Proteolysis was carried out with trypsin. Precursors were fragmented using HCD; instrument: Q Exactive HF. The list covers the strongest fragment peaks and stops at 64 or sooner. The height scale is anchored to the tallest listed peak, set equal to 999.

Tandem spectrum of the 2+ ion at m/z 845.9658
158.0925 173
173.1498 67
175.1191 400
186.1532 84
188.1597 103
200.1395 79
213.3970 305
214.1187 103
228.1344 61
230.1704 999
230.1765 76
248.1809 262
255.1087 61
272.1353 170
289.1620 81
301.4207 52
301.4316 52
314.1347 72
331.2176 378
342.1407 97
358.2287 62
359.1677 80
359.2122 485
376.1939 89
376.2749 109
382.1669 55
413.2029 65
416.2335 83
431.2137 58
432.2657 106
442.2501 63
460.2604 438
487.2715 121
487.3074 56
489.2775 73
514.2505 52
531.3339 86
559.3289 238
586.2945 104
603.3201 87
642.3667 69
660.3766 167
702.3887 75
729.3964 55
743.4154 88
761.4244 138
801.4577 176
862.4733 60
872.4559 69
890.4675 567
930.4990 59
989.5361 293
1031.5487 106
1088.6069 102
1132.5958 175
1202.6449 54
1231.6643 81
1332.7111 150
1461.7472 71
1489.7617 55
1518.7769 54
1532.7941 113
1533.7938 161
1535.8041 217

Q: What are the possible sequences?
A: (tmt)-ETVTTEVVNLSNR (99%)

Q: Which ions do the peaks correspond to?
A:
- 158.0925: y_1-NH3
- 175.1191: y_1
- 200.1395: NL-CO internal
- 214.1187: VN internal
- 228.1344: NL internal
- 230.1704: intact tag
- 272.1353: y_2-NH3
- 289.1620: y_2
- 331.2176: a_1
- 359.1677: y_3-NH3
- 359.2122: b_1
- 376.1939: y_3
- 431.2137: VTTE internal
- 432.2657: a_2
- 442.2501: b_2-H2O
- 460.2604: b_2
- 489.2775: y_4
- 531.3339: a_3
- 559.3289: b_3
- 586.2945: y_5-NH3
- 603.3201: y_5
- 642.3667: b_4-H2O
- 660.3766: b_4
- 702.3887: y_6
- 743.4154: b_5-H2O
- 761.4244: b_5
- 801.4577: y_7
- 862.4733: a_6
- 872.4559: b_6-H2O
- 890.4675: b_6
- 930.4990: y_8
- 989.5361: b_7
- 1031.5487: y_9
- 1088.6069: b_8
- 1132.5958: y_10
- 1202.6449: b_9
- 1231.6643: y_11
- 1332.7111: y_12

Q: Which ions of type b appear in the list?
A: b1, b2, b3, b4, b5, b6, b7, b8 and b9.

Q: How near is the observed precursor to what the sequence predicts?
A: The m/z calculates to 845.9623, so the error is +4.2 ppm.